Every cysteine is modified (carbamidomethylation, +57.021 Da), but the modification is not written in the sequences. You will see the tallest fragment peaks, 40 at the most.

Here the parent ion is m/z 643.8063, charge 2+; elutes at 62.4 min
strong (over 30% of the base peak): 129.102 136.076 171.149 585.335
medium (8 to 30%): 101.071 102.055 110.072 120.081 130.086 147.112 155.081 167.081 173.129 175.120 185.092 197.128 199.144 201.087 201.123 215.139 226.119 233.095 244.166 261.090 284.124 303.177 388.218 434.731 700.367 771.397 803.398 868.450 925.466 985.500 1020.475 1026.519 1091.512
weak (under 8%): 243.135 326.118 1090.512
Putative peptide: EMTGPADPEIAR
Probability: 0.99
Elemental formula: C53H87N15O20S | Matched intensity: 42% | Protein match: Nucleoside diphosphate kinase (DPMN_139155, A0A9D4G595) | Residues: 326-337 | Neutral mass: 1285.598 Da | Residues whose order the peaks leave open: E1-M2, P8-A11
Identified fragments:
102.055,a1+
175.120,y1+
226.119,internal-GPA
233.095,a2+
261.090,b2+
284.124,internal-PAD
434.731,y8++
585.335,y5+
700.367,y6+
771.397,y7+
868.450,y8+
925.466,y9+
1026.519,y10+

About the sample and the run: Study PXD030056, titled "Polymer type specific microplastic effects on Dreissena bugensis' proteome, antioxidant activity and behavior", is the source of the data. Sample: Dreissena rostriformis bugensis. Sample conditions: material: digestive gland. Proteolysis: trypsin. The data come from Q Exactive HF-X.